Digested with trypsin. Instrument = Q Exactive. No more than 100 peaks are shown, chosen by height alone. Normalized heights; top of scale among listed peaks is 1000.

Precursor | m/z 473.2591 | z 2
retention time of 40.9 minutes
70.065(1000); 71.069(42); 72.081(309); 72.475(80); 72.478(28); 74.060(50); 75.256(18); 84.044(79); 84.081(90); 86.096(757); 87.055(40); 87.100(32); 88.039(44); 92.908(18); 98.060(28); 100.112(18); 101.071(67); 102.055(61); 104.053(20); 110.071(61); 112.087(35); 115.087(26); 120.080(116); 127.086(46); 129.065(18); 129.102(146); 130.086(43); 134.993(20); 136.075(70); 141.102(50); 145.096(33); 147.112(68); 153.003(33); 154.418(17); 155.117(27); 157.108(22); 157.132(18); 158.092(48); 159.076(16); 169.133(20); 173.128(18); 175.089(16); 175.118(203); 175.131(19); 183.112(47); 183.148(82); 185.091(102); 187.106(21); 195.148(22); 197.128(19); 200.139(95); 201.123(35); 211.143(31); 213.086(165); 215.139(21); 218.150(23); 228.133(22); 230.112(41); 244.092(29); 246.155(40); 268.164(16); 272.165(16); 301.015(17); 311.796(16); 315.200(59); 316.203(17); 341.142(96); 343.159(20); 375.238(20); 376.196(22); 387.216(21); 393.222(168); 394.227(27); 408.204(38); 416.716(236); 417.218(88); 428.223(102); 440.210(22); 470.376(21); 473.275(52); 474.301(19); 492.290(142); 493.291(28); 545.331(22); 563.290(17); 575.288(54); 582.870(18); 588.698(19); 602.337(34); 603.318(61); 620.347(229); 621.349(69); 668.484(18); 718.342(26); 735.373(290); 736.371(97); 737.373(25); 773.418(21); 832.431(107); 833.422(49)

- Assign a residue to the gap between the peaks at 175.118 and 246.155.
  A residue mass of 71.037, that of alanine (A), matches the observed gap of 71.037.

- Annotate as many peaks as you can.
  70.065 (imm. P), 71.069 (imm. P iso1), 72.081 (imm. V), 84.044 (imm. Q-NH3), 86.096 (imm. L/I), 87.100 (imm. L/I iso1), 88.039 (imm. D), 101.071 (imm. Q), 112.087 (imm. R-NH3), 120.080 (imm. F), 157.108 (y1-H2O), 158.092 (y1-NH3), 175.118 (y1), 183.148 (a2), 185.091 (int(PD-CO)), 200.139 (int(QV-CO)), 211.143 (b2), 213.086 (int(PD)), 228.133 (int(QV)), 244.092 (int(DQ)), 246.155 (y2), 341.142 (int(PDQ)), 343.159 (int(DQV)), 376.196 (y3-NH3), 393.222 (y3), 394.227 (y3 iso1), 408.204 (y7-NH3²⁺), 416.716 (y7²⁺), 417.218 (y7²⁺ iso1), 440.210 (int(PDQV)), 492.290 (y4), 493.291 (y4 iso1), 603.318 (y5-NH3), 620.347 (y5), 621.349 (y5 iso1), 718.342 (y6-NH3), 735.373 (y6), 736.371 (y6 iso1), 737.373 (y6 iso2), 832.431 (y7)

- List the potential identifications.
  #1 LPDQVFAR (prob. 99%)

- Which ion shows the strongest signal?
  The peak at m/z 70.065 is imm. P: the immonium ion of proline.

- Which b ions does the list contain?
  b2.

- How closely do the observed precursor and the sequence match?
  Calculated m/z 473.2613 implies an error of -4.6 ppm.

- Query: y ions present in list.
  y1, y2, y3, y4, y5, y6 and y7.